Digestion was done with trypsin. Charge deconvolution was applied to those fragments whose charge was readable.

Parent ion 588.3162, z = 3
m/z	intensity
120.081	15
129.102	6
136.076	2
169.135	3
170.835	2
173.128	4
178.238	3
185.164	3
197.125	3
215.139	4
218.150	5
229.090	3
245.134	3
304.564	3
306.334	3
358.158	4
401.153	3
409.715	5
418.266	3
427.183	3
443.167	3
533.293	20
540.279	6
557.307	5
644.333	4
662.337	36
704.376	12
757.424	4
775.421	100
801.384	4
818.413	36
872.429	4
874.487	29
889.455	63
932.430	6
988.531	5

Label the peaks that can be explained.
y2+ +AK (218.15) | y4+ +TV (418.27) | y5+ +D (533.29) | y6+ +E (662.34) | y7+ +L (775.42) | y8+ +V (874.49) | b5+ (557.31) | b6+ +F (704.38) | b7+ +N (818.41) | b7++ (409.72) | b8+ +A (889.46) | b9+ +V (988.53) | y1-H2O+ (129.10) | y6-H2O+ (644.33) | b5-NH3+ (540.28) | b7-NH3+ (801.38) | b8-NH3+ (872.43) | imm(F) (120.08)

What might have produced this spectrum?
KINNSFNAVLEDTVAK, confident